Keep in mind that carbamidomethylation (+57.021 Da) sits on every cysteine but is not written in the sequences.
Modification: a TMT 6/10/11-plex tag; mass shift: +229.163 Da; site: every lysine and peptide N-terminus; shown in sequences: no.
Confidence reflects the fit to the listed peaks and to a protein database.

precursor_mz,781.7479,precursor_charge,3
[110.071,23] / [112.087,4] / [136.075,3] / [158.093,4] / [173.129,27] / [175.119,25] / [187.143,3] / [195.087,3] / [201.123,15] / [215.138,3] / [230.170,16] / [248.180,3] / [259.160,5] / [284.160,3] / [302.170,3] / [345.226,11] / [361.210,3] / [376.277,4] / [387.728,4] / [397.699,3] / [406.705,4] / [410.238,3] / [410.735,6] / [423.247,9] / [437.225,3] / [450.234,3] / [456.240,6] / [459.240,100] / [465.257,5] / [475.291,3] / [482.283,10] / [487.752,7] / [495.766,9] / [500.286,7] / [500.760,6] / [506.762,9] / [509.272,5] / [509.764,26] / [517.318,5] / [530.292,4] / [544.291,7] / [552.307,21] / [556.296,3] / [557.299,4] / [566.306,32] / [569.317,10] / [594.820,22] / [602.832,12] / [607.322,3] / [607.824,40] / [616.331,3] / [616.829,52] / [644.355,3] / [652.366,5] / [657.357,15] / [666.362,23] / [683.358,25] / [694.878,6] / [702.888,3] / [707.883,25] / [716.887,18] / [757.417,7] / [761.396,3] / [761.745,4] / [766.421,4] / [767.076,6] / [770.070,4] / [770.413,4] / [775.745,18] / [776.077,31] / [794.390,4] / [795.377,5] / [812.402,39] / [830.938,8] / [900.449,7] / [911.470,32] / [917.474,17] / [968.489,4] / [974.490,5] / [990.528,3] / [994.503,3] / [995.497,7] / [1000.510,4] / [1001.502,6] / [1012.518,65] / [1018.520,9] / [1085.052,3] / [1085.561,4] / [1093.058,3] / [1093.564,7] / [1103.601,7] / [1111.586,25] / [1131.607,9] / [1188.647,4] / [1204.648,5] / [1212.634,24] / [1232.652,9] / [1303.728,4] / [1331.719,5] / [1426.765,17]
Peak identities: y1 (175.119), y3 (345.226), y4 (482.283), y5 (569.317), y6 (683.358), y7 (812.402), y7++ (406.705), y8 (911.470), y8++ (456.240), y9 (1012.518), y9++ (506.762), y10 (1111.586), y10++ (556.296), y11 (1212.634), y13 (1426.765), b1 (361.210), b2 (517.318), b2++ (259.160), b6 (917.474), b6++ (459.240), b7 (1018.520), b7++ (509.764), b8 (1131.607), b8++ (566.306), b9 (1232.652), b9++ (616.829), b10 (1331.719), b10++ (666.362), b11++ (716.887), b12++ (766.421), b13++ (830.938), y1-NH3 (158.093), y4-NH3 (465.257), y7-H2O (794.390), y7-NH3 (795.377), y7-H2O++ (397.699), y9-H2O (994.503), y9-NH3 (995.497), b2-NH3 (500.286), b6-NH3 (900.449), b6-H2O++ (450.234), b7-H2O (1000.510), b7-NH3 (1001.502), b7-H2O++ (500.760), b8-H2O++ (557.299), b9-H2O++ (607.824), b10-H2O++ (657.357), b11-H2O++ (707.883), b12-H2O++ (757.417), a7 (990.528), a8 (1103.601), a10 (1303.728), prec-H2O+++ (775.745), prec-NH3+++ (776.077), TV-CO internal (173.129), TL-CO internal (187.143), HG internal (195.087), TV internal (201.123), TL internal (215.138), TVT-H2O internal (284.160), TVT internal (302.170), immonium H (110.071), immonium R-NH3 (112.087), cleaved tag (230.170)
Sequences that fit:
1) MRPSTDTLTVTVENSHGLR: 99%
PTMs: only the fixed ones
Formula: C95[13C]4H168N29[15N]O33S
Theoretical neutral mass: 2342.2215 Da
Mass error: +0.1 ppm
Share of listed intensity explained: 82%
Backbone bonds with an ion: 14 of 18
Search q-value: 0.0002

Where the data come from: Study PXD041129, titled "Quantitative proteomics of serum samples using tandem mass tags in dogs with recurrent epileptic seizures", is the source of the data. This sample is of Canis lupus origin. Recorded for this sample: material: serum. The sample was digested using trypsin. The mass spectrometer was Q Exactive.